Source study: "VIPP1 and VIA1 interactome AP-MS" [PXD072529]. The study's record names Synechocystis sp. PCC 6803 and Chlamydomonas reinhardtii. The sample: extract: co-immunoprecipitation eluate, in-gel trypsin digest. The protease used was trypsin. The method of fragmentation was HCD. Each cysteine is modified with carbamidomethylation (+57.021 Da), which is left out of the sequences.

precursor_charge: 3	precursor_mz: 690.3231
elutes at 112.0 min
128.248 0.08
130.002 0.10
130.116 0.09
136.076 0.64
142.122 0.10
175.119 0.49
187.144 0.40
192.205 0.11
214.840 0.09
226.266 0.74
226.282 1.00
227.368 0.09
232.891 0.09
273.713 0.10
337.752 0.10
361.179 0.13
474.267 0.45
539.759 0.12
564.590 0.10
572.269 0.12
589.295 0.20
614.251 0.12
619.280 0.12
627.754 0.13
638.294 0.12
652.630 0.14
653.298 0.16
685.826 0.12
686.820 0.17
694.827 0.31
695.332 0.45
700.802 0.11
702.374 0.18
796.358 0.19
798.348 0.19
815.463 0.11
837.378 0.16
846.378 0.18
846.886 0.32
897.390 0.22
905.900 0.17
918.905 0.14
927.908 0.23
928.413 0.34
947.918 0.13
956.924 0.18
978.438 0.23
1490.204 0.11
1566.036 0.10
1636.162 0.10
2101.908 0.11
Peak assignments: none
Call: unassigned